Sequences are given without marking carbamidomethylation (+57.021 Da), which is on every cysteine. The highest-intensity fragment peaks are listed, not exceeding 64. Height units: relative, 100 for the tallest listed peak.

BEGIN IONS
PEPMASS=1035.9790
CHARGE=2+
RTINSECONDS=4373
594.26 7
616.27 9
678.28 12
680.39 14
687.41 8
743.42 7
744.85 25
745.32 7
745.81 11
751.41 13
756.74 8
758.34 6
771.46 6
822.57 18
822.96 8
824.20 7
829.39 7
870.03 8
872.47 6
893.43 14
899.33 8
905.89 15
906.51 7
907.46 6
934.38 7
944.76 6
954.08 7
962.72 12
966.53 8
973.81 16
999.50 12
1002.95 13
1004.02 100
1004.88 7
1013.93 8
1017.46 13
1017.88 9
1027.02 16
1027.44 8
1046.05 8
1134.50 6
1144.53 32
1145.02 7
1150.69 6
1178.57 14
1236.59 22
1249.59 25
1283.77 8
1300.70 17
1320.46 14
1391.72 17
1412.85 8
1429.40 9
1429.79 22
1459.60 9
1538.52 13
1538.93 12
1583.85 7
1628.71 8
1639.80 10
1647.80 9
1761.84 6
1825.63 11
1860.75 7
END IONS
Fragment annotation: y6 680.39 | y7 751.41 | y8 822.57 | y9 893.43 | y11 1144.53 | y13 1300.70 | y14 1429.79 | y16 1647.80 | y17++ 905.89 | y18++ 962.72 | b6 771.46 | b10 1178.57 | b11 1249.59 | b13 1391.72 | b15 1639.80 | y13-NH3 1283.77 | a6 743.42 | precursor-H2O++ 1027.02
Putative peptide: FLYSMEGVNHAAAM(+15.99)TGEVK
Probability correct: 99%
Mods: oxidation on M14 | Chemical formula: C90H139N23O29S2 | Calculated mass: 2069.9550 Da | Intensity explained: 34% | Cleavages seen: 11 of 18 | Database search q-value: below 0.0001 | Protein: Ribulose bisphosphate carboxylase large chain (rbcL, Q9GFX2) | Position in protein: 193-211 | Species: Prymnesium parvum

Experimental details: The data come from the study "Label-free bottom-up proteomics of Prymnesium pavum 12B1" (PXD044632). Species sampled: Prymnesium parvum. Experimental condition: strain: 12B1; material: lyophilized cell pellet; extract: tryptic peptides (urea/SDS lysate). The digestion used trypsin. Fragmentation was carried out by CID, with Orbitrap Fusion as the instrument. The fragment scans are low resolution (about ±0.5 m/z).